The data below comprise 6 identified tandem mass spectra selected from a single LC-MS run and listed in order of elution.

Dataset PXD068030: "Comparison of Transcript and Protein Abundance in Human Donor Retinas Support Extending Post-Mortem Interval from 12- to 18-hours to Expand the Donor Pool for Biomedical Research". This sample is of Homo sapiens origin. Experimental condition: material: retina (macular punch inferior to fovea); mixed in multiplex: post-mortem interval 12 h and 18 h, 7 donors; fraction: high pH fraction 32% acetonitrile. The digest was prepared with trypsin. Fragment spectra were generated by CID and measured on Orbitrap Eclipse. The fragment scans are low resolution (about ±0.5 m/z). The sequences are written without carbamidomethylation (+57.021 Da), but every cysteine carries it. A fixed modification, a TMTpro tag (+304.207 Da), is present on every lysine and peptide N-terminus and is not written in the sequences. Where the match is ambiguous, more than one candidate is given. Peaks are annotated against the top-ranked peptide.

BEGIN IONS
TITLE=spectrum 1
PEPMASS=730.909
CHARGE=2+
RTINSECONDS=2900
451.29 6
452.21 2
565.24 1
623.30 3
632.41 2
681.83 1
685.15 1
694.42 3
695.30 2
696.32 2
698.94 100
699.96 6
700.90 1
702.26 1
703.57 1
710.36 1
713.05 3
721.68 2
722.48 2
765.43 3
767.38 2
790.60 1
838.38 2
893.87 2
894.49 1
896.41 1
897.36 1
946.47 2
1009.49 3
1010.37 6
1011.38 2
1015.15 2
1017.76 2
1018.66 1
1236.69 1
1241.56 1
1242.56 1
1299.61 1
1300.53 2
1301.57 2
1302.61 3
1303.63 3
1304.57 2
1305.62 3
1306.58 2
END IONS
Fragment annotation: y1 451.29 | y3 623.30 | y4 694.42 | b3 696.32 | y5 765.43 | b4 767.38 | b5 838.38 | y7 1009.49 | b7 1010.37 | b7 13C 1011.38
Call: M[+15.9949]LMAAGDK, high, 90%
Calculated monoisotopic mass: 1459.8024 Da; Bond coverage: 5 of 7; Residues the ladder does not order: L2-M3, G6-D7

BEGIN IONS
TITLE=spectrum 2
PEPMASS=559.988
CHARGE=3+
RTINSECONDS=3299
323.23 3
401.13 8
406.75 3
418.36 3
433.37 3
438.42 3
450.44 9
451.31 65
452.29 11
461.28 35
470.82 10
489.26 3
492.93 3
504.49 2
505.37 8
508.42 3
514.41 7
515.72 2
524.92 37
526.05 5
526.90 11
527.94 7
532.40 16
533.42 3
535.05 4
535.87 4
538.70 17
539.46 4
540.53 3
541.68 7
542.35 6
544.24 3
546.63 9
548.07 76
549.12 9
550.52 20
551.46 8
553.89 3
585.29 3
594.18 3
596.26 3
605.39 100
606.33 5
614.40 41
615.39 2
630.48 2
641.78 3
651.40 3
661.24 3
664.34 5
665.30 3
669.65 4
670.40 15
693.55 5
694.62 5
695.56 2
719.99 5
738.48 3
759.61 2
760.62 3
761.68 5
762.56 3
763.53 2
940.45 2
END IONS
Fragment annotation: b1 418.36 | y1 451.31 | y1 13C 452.29 | b5 2+ 470.82 | y2-H2O 532.40 | y2 550.52 | y2 13C 551.46 | b8-H2O 2+ 605.39 | b8 2+ 614.40 | y3 651.40 | y4 738.48 | b5 940.45
Call: ISCFQSTVK, high, 90%
Calculated monoisotopic mass: 1676.9417 Da; Bond coverage: 5 of 8; Residues the ladder does not order: S2-Q5

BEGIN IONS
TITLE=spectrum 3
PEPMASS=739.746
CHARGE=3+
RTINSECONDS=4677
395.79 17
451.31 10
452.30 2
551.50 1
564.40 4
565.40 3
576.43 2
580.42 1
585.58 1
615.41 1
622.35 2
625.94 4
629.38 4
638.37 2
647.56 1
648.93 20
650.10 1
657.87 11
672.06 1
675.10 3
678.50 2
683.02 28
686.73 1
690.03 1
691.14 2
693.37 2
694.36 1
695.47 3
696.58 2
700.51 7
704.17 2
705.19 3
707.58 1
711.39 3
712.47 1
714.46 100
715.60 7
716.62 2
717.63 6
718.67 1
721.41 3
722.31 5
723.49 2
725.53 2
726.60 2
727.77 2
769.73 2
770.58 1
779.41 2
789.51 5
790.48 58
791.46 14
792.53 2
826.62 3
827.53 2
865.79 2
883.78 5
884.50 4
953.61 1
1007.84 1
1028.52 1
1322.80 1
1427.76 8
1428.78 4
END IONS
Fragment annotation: y4 2+ 395.79 | y1 451.31 | y2 564.40 | b9 2+ 629.38 | b10-H2O 2+ 648.93 | b10 2+ 657.87 | b11 2+ 714.46 | y12-H2O 2+ 789.51 | y4 790.48 | y4 13C 791.46 | b11 1427.76 | b11 13C 1428.78
Call: VFAPYACGSGIPEIK, very high, 99%
Calculated monoisotopic mass: 2216.2161 Da; Bond coverage: 5 of 14; Residues the ladder does not order: V1-S9, P12-E13

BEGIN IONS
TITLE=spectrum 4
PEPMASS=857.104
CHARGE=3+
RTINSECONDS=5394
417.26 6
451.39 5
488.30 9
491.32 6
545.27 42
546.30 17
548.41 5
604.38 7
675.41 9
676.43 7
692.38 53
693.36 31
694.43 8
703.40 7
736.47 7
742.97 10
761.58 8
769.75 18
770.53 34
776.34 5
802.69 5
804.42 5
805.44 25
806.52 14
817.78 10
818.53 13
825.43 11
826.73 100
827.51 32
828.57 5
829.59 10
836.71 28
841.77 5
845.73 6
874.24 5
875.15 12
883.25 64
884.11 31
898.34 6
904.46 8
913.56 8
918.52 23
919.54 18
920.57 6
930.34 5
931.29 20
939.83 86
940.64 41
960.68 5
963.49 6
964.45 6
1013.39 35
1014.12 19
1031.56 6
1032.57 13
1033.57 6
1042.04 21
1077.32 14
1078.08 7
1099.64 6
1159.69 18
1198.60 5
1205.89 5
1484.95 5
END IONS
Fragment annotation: y3 417.26 | y4 488.30 | b1 491.32 | y5 545.27 | y5 13C 546.30 | b2 604.38 | b3 675.41 | y6 692.38 | y6 13C 693.36 | b10 2+ 769.75 | y7 805.44 | y7 13C 806.52 | b11 2+ 826.73 | b12 2+ 883.25 | y8 918.52 | b13 2+ 939.83 | b5 963.49 | b14 2+ 1013.39 | y9 1031.56 | b6-H2O or b15-H2O 2+ 1032.57 | b16 2+ 1077.32 | y10 1159.69
Call: WLACQSMDNQILIFGAQNR, very high, 99%
Calculated monoisotopic mass: 2568.2902 Da; Bond coverage: 12 of 18; Residues the ladder does not order: C4-Q5, S6-N9, Q17-R19

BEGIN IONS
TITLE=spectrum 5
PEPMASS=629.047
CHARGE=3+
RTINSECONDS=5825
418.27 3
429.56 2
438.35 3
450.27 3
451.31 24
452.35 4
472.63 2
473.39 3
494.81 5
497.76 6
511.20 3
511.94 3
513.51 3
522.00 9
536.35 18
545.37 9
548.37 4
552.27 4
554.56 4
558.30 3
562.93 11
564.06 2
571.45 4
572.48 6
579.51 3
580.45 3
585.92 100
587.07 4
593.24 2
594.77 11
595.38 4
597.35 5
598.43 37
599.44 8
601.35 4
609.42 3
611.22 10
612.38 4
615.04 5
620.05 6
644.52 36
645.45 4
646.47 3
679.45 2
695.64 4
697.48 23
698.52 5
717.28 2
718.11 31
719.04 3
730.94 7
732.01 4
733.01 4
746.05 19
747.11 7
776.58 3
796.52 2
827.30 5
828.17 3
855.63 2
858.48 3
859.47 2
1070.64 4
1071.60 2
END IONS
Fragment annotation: y1 451.31 | y1 13C 452.35 | b8-H2O 2+ 536.35 | b8 2+ 545.37 | b9-H2O 2+ 585.92 | b9 2+ 594.77 | y2 598.43 | y2 13C 599.44 | y8-H2O 2+ or y8-NH3 2+ 611.22 | b10 2+ 644.52 | y3 697.48 | y3 13C 698.52 | b11 2+ 718.11 | y4 796.52
Call: GEVGDILTVVFK, high, 90%
Calculated monoisotopic mass: 1884.1217 Da; Bond coverage: 4 of 11; Residues the ladder does not order: G1-T8

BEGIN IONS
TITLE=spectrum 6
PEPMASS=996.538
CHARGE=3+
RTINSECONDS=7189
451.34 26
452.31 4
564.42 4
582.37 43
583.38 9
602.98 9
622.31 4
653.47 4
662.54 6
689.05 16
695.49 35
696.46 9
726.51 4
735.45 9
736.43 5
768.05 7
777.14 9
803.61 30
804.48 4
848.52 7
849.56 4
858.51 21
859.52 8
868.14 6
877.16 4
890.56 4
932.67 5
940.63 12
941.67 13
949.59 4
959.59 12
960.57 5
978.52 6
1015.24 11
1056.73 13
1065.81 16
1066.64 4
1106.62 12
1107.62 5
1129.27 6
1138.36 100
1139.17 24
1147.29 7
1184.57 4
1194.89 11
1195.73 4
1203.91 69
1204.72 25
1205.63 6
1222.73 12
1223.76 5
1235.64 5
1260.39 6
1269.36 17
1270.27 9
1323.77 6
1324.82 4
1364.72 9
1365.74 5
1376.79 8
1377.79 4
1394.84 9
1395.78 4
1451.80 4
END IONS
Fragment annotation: y1 451.34 | y1 13C 452.31 | y2-H2O 564.42 | y2 582.37 | y2 13C 583.38 | b3 622.31 | b11-H2O 2+ 689.05 | y3 695.49 | y3 13C 696.46 | b12 2+ 726.51 | b4 735.45 | b4 13C 736.43 | b13-H2O 2+ 768.05 | b13 2+ 777.14 | b14-H2O 2+ 803.61 | b5 848.52 | b5 13C 849.56 | y4 858.51 | y4 13C 859.52 | b15-H2O 2+ 868.14 | b15 2+ 877.16 | b16 2+ 941.67 | b6 949.59 | y5 959.59 | y5 13C 960.57 | b17 2+ 1015.24 | b18-H2O 2+ 1056.73 | b18 2+ 1065.81 | y6 1106.62 | y6 13C 1107.62 | b19-H2O 2+ 1138.36 | b19 2+ 1147.29 | b20-H2O 2+ 1194.89 | b20 2+ 1203.91 | b9 1222.73 | b9 13C 1223.76 | y7 1235.64 | b21 2+ 1269.36 | b10 1323.77 | b10 13C 1324.82 | y8 1364.72 | y8 13C 1365.74 | b11-H2O 1376.79 | b11-H2O 13C 1377.79 | b11 1394.84 | b11 13C 1395.78 | b12 1451.80
Call: SMVILTSSVTAGTAEEFTYIMK, very high, 99%
Calculated monoisotopic mass: 2986.5892 Da; Bond coverage: 17 of 21; Residues the ladder does not order: S1-V3, S7-V9